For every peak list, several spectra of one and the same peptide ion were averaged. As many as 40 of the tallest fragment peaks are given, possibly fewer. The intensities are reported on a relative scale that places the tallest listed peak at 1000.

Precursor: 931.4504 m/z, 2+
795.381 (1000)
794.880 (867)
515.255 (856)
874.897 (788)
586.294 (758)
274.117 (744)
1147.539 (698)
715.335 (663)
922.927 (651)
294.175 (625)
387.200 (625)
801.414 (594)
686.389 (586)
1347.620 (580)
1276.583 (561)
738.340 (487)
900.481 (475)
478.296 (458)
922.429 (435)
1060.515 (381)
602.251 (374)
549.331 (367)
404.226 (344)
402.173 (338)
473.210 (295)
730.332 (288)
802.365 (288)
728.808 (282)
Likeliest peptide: IC[+57.0215]LQAESC[+57.0215]VDHAAIFK
Match confidence: confident, 99%
Chemical formula: C80H128N22O25S2
Intensity explained: 92%
Backbone bonds with an ion: 13 of 15
Explained peaks: b2 274.117, y2 294.175, b3 387.200, internal C[+57.0215]LQ 402.173, internal C[+57.0215]LQA 473.210, y4 478.296, b4 515.255, y5 549.331, b5 586.294, y6 686.389, b6 715.335, y13++ 738.340, y14++ 794.880, y14++ isotope 795.381, y7 801.414, b7 802.365, y15++ 874.897, y8 900.481, parent-H2O++ 922.429, parent-NH3++ 922.927, y9 1060.515, y10 1147.539, y11 1276.583, y12 1347.620

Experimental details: The sample originates from Zea mays. The fragments were produced by CID.